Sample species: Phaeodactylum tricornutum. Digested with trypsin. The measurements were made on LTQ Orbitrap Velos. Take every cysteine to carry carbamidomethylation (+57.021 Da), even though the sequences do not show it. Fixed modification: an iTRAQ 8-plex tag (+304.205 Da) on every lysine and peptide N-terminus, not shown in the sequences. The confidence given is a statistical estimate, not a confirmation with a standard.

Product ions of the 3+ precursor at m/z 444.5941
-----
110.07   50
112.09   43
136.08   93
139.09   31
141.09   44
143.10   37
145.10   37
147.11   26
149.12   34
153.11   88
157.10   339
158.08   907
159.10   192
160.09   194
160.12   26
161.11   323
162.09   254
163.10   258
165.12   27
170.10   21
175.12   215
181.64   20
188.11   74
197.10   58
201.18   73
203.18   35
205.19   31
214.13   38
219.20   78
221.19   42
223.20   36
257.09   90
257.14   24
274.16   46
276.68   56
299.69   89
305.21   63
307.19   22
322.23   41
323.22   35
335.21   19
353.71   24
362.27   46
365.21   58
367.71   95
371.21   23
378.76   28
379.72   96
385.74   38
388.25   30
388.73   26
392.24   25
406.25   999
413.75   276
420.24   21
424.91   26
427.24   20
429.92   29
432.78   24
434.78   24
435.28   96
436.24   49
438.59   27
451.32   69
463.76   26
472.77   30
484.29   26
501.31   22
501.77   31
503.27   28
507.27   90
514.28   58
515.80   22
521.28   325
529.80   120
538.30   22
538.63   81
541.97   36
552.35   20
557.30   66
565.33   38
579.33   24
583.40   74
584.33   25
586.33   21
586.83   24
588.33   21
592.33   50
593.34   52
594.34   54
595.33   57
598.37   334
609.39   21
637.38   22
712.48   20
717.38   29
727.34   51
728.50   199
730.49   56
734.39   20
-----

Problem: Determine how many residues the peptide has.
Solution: The peptide is 9 residues long.

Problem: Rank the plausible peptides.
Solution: {"TDGRPLNVR": "secure"}

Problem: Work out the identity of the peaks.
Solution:
175.12 → y(1)
501.31 → y(4)
598.37 → y(5)
299.69 → y(5)++
406.25 → y(7)++
463.76 → y(8)++
521.28 → b(2)
367.71 → b(4)++
472.77 → b(6)++
529.80 → b(7)++
579.33 → b(8)++
371.21 → y(3)-NH3
484.29 → y(4)-NH3
503.27 → b(2)-H2O
717.38 → b(4)-NH3
438.59 → prec-H2O+++
112.09 → Imm-R-NH3
305.21 → whole tag

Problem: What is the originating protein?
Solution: Uncharacterized protein (PTTT1_LOCUS37588, A0A8J9X4X0), residues 173 to 181.

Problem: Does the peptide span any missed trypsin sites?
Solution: There are none.

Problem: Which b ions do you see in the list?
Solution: b2, b4, b6, b7 and b8.

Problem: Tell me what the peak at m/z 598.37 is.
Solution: m/z 598.37 is identified as y(5), representing the last 5 residues (PLNVR), charge 1+.